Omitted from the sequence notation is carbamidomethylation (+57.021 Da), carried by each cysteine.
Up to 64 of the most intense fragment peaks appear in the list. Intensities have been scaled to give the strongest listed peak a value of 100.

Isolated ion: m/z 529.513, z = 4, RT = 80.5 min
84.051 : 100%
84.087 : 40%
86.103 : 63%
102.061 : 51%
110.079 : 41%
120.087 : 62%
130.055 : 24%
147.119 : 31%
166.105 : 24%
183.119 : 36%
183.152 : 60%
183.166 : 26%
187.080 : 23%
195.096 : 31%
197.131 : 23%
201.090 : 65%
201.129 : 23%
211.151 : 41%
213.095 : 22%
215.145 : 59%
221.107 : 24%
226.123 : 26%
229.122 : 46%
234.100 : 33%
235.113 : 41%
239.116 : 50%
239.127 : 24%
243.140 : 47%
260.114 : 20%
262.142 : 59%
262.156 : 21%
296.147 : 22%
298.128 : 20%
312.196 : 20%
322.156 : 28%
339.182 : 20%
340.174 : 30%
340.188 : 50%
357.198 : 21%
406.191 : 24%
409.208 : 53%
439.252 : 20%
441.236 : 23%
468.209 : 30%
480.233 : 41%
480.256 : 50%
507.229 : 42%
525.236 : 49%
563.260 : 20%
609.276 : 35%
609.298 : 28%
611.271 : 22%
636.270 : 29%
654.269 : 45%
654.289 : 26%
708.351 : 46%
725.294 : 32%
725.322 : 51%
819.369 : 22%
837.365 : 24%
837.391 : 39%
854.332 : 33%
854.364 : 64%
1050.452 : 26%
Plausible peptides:
#1 HTTQGEAEITPLEVEAFDK [99%]
Elemental formula: C92H143N23O34 | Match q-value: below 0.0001 | Protein match: Citrate synthase (F7218_03340, A0A7K1NZP7) | Position in protein: 212-230 | Neutral mass: 2114.023 Da | Order taken from the database: H1-T2, I9-L12, D18-K19
Annotation: b(2)-H2O 221.107, b(2) 239.116, y(2) 262.142, y(5)-H2O^2 296.147, int. ITP 312.196, b(3)-H2O 322.156, b(3) 340.174, int. PLE 340.188, y(3) 409.208, int. PLEV 439.252, int. EITP 441.236, b(4) 468.209, y(4) 480.256, b(5)-H2O 507.229, b(5) 525.236, y(5) 609.298, b(6)-H2O 636.270, b(6) 654.289, y(6) 708.351, b(7) 725.322, y(7)-H2O 819.369, b(8)-NH3 837.365, y(7) 837.391, b(8) 854.364, b(10)-H2O 1050.452

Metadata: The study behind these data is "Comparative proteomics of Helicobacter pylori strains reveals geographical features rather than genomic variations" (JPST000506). Experimental condition: organism: Helicobacter pylori. Protease: trypsin.